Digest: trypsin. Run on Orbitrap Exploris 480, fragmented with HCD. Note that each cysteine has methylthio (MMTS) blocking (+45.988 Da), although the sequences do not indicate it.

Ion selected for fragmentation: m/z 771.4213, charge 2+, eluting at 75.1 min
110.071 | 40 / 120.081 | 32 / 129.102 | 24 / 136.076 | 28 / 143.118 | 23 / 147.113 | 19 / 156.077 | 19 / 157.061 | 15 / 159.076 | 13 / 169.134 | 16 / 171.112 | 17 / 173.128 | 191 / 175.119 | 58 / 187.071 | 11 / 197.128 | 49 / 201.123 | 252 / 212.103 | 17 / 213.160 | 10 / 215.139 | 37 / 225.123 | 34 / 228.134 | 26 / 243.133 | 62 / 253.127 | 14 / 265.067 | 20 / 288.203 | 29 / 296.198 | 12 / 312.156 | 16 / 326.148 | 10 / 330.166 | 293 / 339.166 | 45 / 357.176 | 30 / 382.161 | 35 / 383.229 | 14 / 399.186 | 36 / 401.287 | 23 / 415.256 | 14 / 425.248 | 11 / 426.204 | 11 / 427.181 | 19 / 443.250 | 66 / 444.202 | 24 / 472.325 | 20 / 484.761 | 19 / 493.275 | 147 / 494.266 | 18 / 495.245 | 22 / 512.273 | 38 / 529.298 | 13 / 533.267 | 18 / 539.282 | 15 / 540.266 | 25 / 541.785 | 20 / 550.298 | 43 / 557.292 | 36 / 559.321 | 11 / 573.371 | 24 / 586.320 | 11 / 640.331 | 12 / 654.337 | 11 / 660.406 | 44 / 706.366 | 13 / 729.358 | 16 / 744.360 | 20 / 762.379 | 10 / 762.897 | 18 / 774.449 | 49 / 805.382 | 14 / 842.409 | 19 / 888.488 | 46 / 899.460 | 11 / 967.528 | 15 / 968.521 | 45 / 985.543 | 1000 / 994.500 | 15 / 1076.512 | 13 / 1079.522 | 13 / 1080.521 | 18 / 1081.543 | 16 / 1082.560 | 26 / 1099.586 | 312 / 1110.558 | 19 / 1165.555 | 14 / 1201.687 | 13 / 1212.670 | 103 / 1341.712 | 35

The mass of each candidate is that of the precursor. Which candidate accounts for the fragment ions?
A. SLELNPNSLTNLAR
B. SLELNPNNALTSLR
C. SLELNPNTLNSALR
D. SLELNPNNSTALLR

Final answer: D, SLELNPNNSTALLR.

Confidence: high
Assigned peaks:
- y1, 175.119
- y2, 288.203
- y3, 401.287
- y4, 472.325
- y5, 573.371
- y6, 660.406
- y7, 774.449
- y8, 888.488
- y9, 985.543
- y9++, 493.275
- y10, 1099.586
- y10++, 550.298
- y11, 1212.670
- y12, 1341.712
- b2, 201.123
- b3, 330.166
- b4, 443.250
- b5, 557.292
- y9-H2O, 967.528
- y9-NH3, 968.521
- y9-NH3++, 484.761
- y10-NH3, 1082.560
- y10-NH3++, 541.785
- b3-H2O, 312.156
- b5-H2O, 539.282
- b5-NH3, 540.266
- a2, 173.128
- a4, 415.256
- a5, 529.298
- prec-NH3++, 762.897
- int NP, 212.103
- int LE-CO, 215.139
- int LE-H2O, 225.123
- int LN, 228.134
- int LE, 243.133
- int NPN, 326.148
- int ELN-H2O, 339.166
- int ELN, 357.176